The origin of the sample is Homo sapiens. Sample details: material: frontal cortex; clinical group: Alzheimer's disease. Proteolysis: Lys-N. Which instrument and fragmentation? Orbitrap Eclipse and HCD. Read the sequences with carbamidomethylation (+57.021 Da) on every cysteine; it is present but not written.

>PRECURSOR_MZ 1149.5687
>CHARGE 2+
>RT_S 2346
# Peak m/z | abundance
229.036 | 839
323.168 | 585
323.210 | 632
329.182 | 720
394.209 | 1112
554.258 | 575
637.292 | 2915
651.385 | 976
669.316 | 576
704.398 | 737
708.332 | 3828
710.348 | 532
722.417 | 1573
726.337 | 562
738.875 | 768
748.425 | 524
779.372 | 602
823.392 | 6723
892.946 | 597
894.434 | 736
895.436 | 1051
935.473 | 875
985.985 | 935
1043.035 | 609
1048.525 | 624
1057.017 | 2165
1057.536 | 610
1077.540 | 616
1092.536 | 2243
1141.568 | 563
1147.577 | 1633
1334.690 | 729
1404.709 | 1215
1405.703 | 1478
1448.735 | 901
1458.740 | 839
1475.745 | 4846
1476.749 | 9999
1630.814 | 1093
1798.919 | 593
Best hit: KAEPPKAPEQEQAAPGPAAGGEAP
Est. probability: 0.90
Competing matches: none
Mods: none; Formula: C99H156N28O35; Calculated monoisotopic mass: 2297.1288 Da; Precursor error: -2.6 ppm; Backbone bonds with an ion: 7 of 23; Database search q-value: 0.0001; Precursor neutral mass: 2297.123 Da; Order not fixed by the main ion series: K1-E3, P4-K6, P8-A13, P17-P24
Identified fragments: y(8) 669.32, y(9) 726.34, y(10) 823.39, y(11) 894.43, b(3) 329.18, b(6) 651.39, b(7) 722.42, b(13) 1404.71, b(14) 1475.75, y(7)-H2O 554.26, y(9)-H2O 708.33, b(7)-H2O 704.40, b(14)-NH3 1458.74, int APGP 323.17, int PPK 323.21, int PGPAA 394.21, b(13) isotope 1405.70